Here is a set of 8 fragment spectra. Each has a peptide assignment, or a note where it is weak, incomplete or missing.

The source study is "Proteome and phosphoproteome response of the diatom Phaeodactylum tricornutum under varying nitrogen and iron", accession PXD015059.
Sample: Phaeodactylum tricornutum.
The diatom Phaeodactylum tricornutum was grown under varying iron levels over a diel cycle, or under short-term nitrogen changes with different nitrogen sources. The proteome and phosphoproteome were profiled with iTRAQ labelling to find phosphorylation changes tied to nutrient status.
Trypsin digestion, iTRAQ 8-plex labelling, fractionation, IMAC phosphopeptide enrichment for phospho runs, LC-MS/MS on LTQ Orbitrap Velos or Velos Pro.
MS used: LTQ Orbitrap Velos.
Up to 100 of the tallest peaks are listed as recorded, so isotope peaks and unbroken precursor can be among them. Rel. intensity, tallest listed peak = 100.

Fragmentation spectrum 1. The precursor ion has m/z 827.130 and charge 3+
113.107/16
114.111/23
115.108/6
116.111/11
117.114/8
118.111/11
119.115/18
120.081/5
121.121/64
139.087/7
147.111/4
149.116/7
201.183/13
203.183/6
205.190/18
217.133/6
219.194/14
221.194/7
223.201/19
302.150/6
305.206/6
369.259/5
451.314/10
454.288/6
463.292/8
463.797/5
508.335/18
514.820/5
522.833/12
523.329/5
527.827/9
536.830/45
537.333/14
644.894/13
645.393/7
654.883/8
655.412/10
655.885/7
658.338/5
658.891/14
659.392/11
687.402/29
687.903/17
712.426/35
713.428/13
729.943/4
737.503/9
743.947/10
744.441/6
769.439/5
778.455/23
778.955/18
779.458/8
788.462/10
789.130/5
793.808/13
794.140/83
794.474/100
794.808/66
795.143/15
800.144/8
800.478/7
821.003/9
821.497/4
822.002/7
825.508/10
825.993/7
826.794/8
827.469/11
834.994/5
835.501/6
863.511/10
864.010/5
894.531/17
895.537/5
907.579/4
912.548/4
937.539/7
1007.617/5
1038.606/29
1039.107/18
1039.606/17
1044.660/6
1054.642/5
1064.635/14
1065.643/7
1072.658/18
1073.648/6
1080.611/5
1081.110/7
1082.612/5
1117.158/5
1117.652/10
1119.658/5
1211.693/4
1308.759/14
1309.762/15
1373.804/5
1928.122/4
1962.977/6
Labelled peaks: 451.314 [y1 +K(+304.21)]; 508.335 [y2 +G]; 655.412 [y3 +F]; 712.426 [y4 +G]; 825.508 [y5 +L]; 737.503 [b1 +(+304.21)-K(+304.21)]; 369.259 [b1++]; 463.292 [b3++ +ST]; 1072.658 [b4 +F]; 536.830 [b4++]; 658.891 [b6++ +PF]; 1373.804 [b7 +G]; 687.402 [b7++]; 743.947 [b8++ +I]; 894.531 [y6-H3PO4]; 1007.617 [y7-H3PO4]; 1064.635 [y8-H3PO4]; 1211.693 [y9-H3PO4]; 1308.759 [y10-H3PO4]; 654.883 [y10-H3PO4++]; 907.579 [b3-H2O]; 454.288 [b3-H2O++]; 1054.642 [b4-H2O]; 527.827 [b4-H2O++]; 778.455 [b9-H3PO4++]; 834.994 [b10-H3PO4++]; 863.511 [b11-H3PO4++]; 1044.660 [a4]; 794.140 [prec-H3PO4+++]; 826.794 [prec+++]; 302.150 [internal-PFG]; 305.206 [whole tag]; 113.107 [reporter]; 114.111 [reporter]; 115.108 [reporter]; 116.111 [reporter]; 117.114 [reporter]; 118.111 [reporter]; 119.115 [reporter]; 121.121 [reporter]; 463.797 [b3++ 13C]; 537.333 [b4++ 13C]; 659.392 [b6++ 13C]; 687.903 [b7++ 13C]; 713.428 [y4 13C]; 744.441 [b8++ 13C]; 778.955 [b9-H3PO4++ 13C]; 779.458 [b9-H3PO4++ 13C2]; 794.474 [prec-H3PO4+++ 13C]; 794.808 [prec-H3PO4+++ 13C2]; 795.143 [prec-H3PO4+++ 13C3]; 835.501 [b10-H3PO4++ 13C]; 864.010 [b11-H3PO4++ 13C]; 895.537 [y6-H3PO4 13C]; 1065.643 [y8-H3PO4 13C]; 1073.648 [b4 13C]; 1309.762 [y10-H3PO4 13C]
Sequence: (+304.21)-K(+304.21)STFPFGIS(+79.97)LGFGK(+304.21) as its M+1 isotope (very high)
Monoisotopic mass: 2477.3852 Da
Share of listed intensity explained: 72%
Precursor neutral mass: 2478.368 Da (M+1 peak)

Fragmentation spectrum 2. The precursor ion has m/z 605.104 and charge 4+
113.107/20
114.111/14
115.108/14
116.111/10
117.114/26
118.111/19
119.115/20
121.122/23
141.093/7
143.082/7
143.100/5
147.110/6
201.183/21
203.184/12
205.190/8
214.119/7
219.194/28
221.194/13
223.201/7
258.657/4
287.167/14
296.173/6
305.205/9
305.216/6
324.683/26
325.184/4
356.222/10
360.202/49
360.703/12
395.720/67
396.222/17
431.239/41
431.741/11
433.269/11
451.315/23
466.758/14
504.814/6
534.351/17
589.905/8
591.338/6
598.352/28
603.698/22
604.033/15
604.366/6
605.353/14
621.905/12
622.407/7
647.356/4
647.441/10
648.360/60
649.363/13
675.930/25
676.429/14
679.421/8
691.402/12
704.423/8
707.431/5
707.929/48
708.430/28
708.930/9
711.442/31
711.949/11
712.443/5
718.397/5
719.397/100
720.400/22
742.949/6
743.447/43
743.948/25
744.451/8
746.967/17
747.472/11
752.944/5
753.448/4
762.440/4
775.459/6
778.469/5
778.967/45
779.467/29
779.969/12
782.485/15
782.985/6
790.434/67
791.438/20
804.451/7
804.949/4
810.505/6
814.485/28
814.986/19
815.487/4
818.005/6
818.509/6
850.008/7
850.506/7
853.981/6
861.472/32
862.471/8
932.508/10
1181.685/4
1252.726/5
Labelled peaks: 451.315 [y1 +K(+304.21)]; 598.352 [y2 +M(+15.99)]; 711.442 [y3 +I]; 356.222 [y3++]; 810.505 [y4 +V]; 621.905 [y5++ +K(+304.21)]; 679.421 [y6++ +D]; 707.929 [y7++ +G]; 743.447 [y8++ +A]; 778.967 [y9++ +A]; 814.485 [y10++ +A]; 850.008 [y11++ +A]; 433.269 [b2 +(+304.21)-GA]; 591.338 [b4 +TG]; 648.360 [b5 +G]; 719.397 [b6 +A]; 790.434 [b7 +A]; 861.472 [b8 +A]; 932.508 [b9 +A]; 804.451 [b13++]; 853.981 [b14++ +V]; 534.351 [y2-CH4SO]; 647.441 [y3-CH4SO]; 589.905 [y5-CH4SO++]; 675.930 [y7-CH4SO++]; 746.967 [y9-CH4SO++]; 782.485 [y10-CH4SO++]; 818.005 [y11-CH4SO++]; 691.402 [a6]; 762.440 [a7]; 143.082 [internal-AA]; 214.119 [internal-AAA]; 605.353 [internal-GDK(+304.21)]; 704.423 [internal-GDK(+304.21)V]; 305.216 [whole tag]; 113.107 [reporter]; 114.111 [reporter]; 115.108 [reporter]; 116.111 [reporter]; 117.114 [reporter]; 118.111 [reporter]; 119.115 [reporter]; 121.122 [reporter]; 622.407 [y5++ 13C]; 649.363 [b5 13C]; 676.429 [y7-CH4SO++ 13C]; 708.430 [y7++ 13C]; 708.930 [y7++ 13C2]; 712.443 [y3 13C]; 720.400 [b6 13C]; 743.948 [y8++ 13C]; 744.451 [y8++ 13C2]; 747.472 [y9-CH4SO++ 13C]; 779.467 [y9++ 13C]; 779.969 [y9++ 13C2]; 782.985 [y10-CH4SO++ 13C]; 791.438 [b7 13C]; 804.949 [b13++ 13C]; 814.986 [y10++ 13C]; 815.487 [y10++ 13C2]; 818.509 [y11-CH4SO++ 13C]; 850.506 [y11++ 13C]; 862.471 [b8 13C]
Sequence: (+304.21)-GATGGAAAAAGDK(+304.21)VIM(+15.99)K(+304.21) (very high)
Monoisotopic mass: 2416.3876 Da
Share of listed intensity explained: 70%
Precursor neutral mass: 2416.387 Da

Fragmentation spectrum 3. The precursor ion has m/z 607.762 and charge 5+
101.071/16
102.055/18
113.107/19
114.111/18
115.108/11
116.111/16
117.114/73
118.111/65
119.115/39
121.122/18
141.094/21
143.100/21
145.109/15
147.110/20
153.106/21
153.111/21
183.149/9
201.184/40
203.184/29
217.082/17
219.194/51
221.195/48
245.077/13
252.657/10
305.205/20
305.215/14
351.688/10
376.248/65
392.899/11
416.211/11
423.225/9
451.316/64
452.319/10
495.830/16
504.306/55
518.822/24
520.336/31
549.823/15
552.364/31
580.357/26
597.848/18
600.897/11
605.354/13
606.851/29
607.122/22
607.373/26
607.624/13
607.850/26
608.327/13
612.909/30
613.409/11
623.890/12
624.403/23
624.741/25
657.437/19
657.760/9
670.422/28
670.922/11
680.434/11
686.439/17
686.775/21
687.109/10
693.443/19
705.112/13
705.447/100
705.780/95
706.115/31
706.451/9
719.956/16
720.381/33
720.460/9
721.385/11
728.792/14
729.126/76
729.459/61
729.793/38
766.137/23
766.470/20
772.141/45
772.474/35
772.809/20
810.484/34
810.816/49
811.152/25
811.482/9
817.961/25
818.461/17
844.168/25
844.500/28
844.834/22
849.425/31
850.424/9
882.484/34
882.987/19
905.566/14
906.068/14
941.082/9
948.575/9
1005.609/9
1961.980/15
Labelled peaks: 451.316 [y1 +K(+304.21)]; 580.357 [y2 +E]; 693.443 [y3 +L]; 612.909 [y5++ +K(+304.21)V]; 670.422 [y6++ +D]; 719.956 [y7++ +V]; 624.403 [y8+++ +K(+304.21)]; 686.439 [y10+++ +SV]; 705.447 [y11+++ +G]; 729.126 [y12+++ +A]; 772.141 [y13+++ +E]; 810.484 [y14+++ +D]; 844.168 [y15+++ +T]; 376.248 [b1 +(+304.21)-A]; 504.306 [b2 +Q]; 605.354 [b3 +T]; 720.381 [b4 +D]; 849.425 [b5 +E]; 217.082 [internal-TD]; 245.077 [internal-DE]; 101.071 [Imm-Q]; 102.055 [Imm-E]; 305.215 [whole tag]; 113.107 [reporter]; 114.111 [reporter]; 115.108 [reporter]; 116.111 [reporter]; 117.114 [reporter]; 118.111 [reporter]; 119.115 [reporter]; 121.122 [reporter]; 452.319 [y1 13C]; 613.409 [y5++ 13C]; 624.741 [y8+++ 13C]; 670.922 [y6++ 13C]; 686.775 [y10+++ 13C]; 687.109 [y10+++ 13C2]; 705.780 [y11+++ 13C]; 706.115 [y11+++ 13C2]; 706.451 [y11+++ 13C3]; 720.460 [y7++ 13C]; 721.385 [b4 13C]; 729.459 [y12+++ 13C]; 729.793 [y12+++ 13C2]; 772.474 [y13+++ 13C]; 772.809 [y13+++ 13C2]; 810.816 [y14+++ 13C]; 811.152 [y14+++ 13C2]; 811.482 [y14+++ 13C3]; 844.500 [y15+++ 13C]; 844.834 [y15+++ 13C2]; 850.424 [b5 13C]
Sequence: (+304.21)-AQTDEAGSVK(+304.21)VDK(+304.21)VLEK(+304.21) as its M+1 isotope (very high)
Monoisotopic mass: 3032.7792 Da
Share of listed intensity explained: 63%
Precursor neutral mass: 3033.774 Da (M+1 peak)

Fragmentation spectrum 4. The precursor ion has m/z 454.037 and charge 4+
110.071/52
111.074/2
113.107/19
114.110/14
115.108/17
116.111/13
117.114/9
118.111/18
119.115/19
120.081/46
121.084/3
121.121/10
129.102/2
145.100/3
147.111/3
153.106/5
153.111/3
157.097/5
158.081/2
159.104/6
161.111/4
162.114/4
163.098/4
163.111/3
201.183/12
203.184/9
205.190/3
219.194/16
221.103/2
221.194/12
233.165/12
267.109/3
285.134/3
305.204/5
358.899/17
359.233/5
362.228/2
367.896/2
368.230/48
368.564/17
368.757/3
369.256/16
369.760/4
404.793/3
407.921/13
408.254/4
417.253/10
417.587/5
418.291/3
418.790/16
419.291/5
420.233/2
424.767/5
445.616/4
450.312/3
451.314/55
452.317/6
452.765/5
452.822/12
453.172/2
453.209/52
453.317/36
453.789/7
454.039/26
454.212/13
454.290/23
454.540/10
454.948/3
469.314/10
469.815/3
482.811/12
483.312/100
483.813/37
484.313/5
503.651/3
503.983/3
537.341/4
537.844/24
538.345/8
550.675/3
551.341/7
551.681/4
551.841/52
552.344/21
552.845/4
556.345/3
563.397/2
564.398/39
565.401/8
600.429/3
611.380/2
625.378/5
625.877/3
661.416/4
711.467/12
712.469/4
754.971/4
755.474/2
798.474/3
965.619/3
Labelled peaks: 451.314 [y1 +K(+304.21)]; 564.398 [y2 +I]; 711.467 [y3 +F]; 424.767 [y4++ +H]; 369.256 [b1++ +(+304.21)-K(+304.21)]; 418.790 [b2++ +V]; 965.619 [b3 +E]; 483.312 [b3++]; 551.841 [b4++ +H]; 368.230 [b4+++]; 625.378 [b5++ +F]; 417.253 [b5+++]; 454.039 [prec++++]; 267.109 [internal-EH]; 285.134 [internal-HF]; 110.071 [Imm-H]; 113.107 [reporter]; 114.110 [reporter]; 115.108 [reporter]; 116.111 [reporter]; 117.114 [reporter]; 118.111 [reporter]; 119.115 [reporter]; 121.121 [reporter]; 111.074 [Imm-H 13C]; 368.564 [b4+++ 13C]; 369.760 [b1++ 13C]; 417.587 [b5+++ 13C]; 419.291 [b2++ 13C]; 452.317 [y1 13C]; 454.290 [prec++++ 13C]; 454.540 [prec++++ 13C2]; 483.813 [b3++ 13C]; 484.313 [b3++ 13C2]; 552.344 [b4++ 13C]; 552.845 [b4++ 13C2]; 565.401 [y2 13C]; 625.877 [b5++ 13C]; 712.469 [y3 13C]
Sequence: (+304.21)-K(+304.21)VEHFIK(+304.21) (very high)
Monoisotopic mass: 1812.1390 Da
Share of listed intensity explained: 61%
Precursor neutral mass: 1812.119 Da

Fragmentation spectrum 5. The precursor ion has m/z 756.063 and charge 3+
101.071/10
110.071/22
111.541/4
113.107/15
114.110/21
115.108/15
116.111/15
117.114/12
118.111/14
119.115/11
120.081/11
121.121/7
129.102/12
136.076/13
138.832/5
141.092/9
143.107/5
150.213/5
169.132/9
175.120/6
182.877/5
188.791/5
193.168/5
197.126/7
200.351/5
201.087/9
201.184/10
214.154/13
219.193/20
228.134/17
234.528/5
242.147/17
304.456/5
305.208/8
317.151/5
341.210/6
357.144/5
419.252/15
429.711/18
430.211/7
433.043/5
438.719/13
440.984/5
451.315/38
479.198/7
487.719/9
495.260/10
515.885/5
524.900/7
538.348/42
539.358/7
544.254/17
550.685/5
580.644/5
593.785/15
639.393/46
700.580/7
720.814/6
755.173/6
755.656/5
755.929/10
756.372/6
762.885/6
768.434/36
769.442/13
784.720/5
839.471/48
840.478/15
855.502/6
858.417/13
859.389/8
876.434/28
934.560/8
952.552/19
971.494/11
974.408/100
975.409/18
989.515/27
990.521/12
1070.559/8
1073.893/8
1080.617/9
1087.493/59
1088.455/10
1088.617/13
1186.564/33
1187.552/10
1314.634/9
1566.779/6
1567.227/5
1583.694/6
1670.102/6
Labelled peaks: 451.315 [y1 +K(+304.21)]; 538.348 [y2 +S]; 639.393 [y3 +T]; 768.434 [y4 +E]; 839.471 [y5 +A]; 952.552 [y6 +L]; 1080.617 [y7 +Q]; 419.252 [b1 +(+304.21)-N]; 859.389 [b5]; 974.408 [b6 +D]; 1087.493 [b7 +L]; 1186.564 [b8 +V]; 1314.634 [b9 +Q]; 934.560 [y6-H2O]; 876.434 [b6-H3PO4]; 989.515 [b7-H3PO4]; 201.087 [internal-AE]; 214.154 [internal-QL-CO]; 228.134 [internal-VQ]; 242.147 [internal-QL]; 101.071 [Imm-Q]; 305.208 [whole tag]; 113.107 [reporter]; 114.110 [reporter]; 115.108 [reporter]; 116.111 [reporter]; 117.114 [reporter]; 118.111 [reporter]; 119.115 [reporter]; 121.121 [reporter]; 539.358 [y2 13C]; 769.442 [y4 13C]; 840.478 [y5 13C]; 975.409 [b6 13C]; 990.521 [b7-H3PO4 13C]; 1187.552 [b8 13C]
Sequence: (+304.21)-NSS(+79.97)SVDLVQLAETSK(+304.21) (low); alternatively (+304.21)-NS(+79.97)SSVDLVQLAETSK(+304.21) (very low); alternatively (+304.21)-NSSS(+79.97)VDLVQLAETSK(+304.21) (very low)
Precursor neutral mass: 2265.167 Da

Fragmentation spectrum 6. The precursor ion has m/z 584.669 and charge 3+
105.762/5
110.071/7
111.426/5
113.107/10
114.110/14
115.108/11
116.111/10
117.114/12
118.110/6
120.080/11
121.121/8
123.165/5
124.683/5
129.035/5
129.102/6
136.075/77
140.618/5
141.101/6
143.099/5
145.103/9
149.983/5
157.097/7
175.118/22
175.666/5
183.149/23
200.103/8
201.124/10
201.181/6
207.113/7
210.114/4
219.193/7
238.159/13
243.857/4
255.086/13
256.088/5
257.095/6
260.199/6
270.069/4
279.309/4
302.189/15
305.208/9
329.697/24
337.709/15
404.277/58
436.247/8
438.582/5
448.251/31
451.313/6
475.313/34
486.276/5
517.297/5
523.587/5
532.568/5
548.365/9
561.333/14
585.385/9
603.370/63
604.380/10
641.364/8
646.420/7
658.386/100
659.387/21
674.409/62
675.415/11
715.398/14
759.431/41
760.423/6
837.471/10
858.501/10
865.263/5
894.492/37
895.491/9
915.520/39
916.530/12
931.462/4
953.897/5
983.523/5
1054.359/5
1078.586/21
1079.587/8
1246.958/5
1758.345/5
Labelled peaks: 175.118 [y1 +R]; 448.251 [y4 +SSV]; 561.333 [y5 +I]; 658.386 [y6 +P]; 329.697 [y6++]; 759.431 [y7 +T]; 858.501 [y8 +V]; 915.520 [y9 +G]; 1078.586 [y10 +Y]; 404.277 [b1 +(+304.21)-V]; 475.313 [b2 +A]; 603.370 [b3 +Q]; 674.409 [b4 +A]; 837.471 [b5 +Y]; 894.492 [b6 +G]; 641.364 [y6-NH3]; 646.420 [a4]; 129.102 [internal-GV-CO]; 157.097 [internal-GV]; 200.103 [internal-AQ]; 201.124 [internal-VT]; 136.075 [Imm-Y]; 305.208 [whole tag]; 113.107 [reporter]; 114.110 [reporter]; 115.108 [reporter]; 116.111 [reporter]; 117.114 [reporter]; 118.110 [reporter]; 121.121 [reporter]; 604.380 [b3 13C]; 659.387 [y6 13C]; 675.415 [b4 13C]; 760.423 [y7 13C]; 895.491 [b6 13C]; 916.530 [y9 13C]; 1079.587 [y10 13C]
Sequence: (+304.21)-VAQAYGVTPISSVR (very high)
Monoisotopic mass: 1750.9884 Da
Share of listed intensity explained: 73%
Precursor neutral mass: 1750.985 Da

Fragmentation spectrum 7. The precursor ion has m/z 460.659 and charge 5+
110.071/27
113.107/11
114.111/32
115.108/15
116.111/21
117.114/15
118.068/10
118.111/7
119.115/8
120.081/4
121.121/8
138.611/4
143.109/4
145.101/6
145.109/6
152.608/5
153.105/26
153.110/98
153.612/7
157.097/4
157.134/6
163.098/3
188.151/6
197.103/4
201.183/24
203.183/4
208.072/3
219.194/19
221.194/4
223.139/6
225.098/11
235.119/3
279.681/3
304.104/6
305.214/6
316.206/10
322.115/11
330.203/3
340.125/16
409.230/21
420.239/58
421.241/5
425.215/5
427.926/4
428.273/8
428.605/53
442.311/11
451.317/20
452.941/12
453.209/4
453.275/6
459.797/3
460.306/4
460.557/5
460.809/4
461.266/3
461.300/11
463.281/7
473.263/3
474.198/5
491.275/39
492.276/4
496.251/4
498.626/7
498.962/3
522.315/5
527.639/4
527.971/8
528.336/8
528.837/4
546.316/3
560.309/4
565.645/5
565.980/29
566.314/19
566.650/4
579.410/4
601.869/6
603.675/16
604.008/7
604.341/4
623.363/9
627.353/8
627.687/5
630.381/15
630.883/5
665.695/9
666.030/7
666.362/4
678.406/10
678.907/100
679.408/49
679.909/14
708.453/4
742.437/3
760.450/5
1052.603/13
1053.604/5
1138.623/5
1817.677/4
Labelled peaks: 451.317 [y1 +K(+304.21)]; 442.311 [y2++ +K(+304.21)]; 528.336 [y4++ +GD]; 601.869 [y5++ +F]; 630.381 [y6++ +G]; 678.907 [y7++ +P]; 452.941 [y7+++]; 498.626 [y8+++ +H]; 527.639 [y9+++ +S]; 565.980 [y10+++ +D]; 603.675 [y11+++ +L]; 627.353 [y12+++ +A]; 420.239 [b1 +(+304.21)-D]; 491.275 [b2 +A]; 473.263 [b2-H2O]; 463.281 [a2]; 197.103 [internal-SH-CO]; 225.098 [internal-SH]; 235.119 [internal-HP]; 322.115 [internal-DSH-H2O]; 340.125 [internal-DSH]; 453.209 [internal-LDSH]; 474.198 [internal-PGFGD]; 110.071 [Imm-H]; 305.214 [whole tag]; 113.107 [reporter]; 114.111 [reporter]; 115.108 [reporter]; 116.111 [reporter]; 117.114 [reporter]; 118.111 [reporter]; 119.115 [reporter]; 121.121 [reporter]; 421.241 [b1 13C]; 453.275 [y7+++ 13C]; 492.276 [b2 13C]; 498.962 [y8+++ 13C]; 527.971 [y9+++ 13C]; 528.837 [y4++ 13C]; 566.314 [y10+++ 13C]; 566.650 [y10+++ 13C2]; 604.008 [y11+++ 13C]; 604.341 [y11+++ 13C2]; 627.687 [y12+++ 13C]; 630.883 [y6++ 13C]; 679.408 [y7++ 13C]; 679.909 [y7++ 13C2]
Sequence: (+304.21)-DALDSHPGFGDK(+304.21)K(+304.21) (very high)
Monoisotopic mass: 2298.2736 Da
Share of listed intensity explained: 58%
Precursor neutral mass: 2298.259 Da

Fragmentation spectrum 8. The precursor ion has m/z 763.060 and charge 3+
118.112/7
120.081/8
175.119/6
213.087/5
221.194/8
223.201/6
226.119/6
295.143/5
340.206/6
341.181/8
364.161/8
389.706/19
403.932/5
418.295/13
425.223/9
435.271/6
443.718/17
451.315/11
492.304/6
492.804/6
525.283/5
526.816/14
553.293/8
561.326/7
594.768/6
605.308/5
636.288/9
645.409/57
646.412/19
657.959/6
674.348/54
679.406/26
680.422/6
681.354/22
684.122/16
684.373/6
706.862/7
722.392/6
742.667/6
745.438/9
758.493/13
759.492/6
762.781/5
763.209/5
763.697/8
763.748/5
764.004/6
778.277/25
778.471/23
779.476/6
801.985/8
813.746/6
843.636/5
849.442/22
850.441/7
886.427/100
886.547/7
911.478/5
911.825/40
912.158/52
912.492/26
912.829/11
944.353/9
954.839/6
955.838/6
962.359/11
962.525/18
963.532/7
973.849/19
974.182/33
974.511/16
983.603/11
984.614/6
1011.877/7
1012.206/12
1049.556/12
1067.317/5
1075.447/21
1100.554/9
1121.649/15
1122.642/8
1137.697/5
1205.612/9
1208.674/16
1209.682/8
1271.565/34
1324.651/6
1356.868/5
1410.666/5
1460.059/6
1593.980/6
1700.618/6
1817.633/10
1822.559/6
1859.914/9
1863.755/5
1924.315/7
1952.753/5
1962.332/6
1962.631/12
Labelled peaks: none made
Sequence: none found
Precursor neutral mass: 2286.158 Da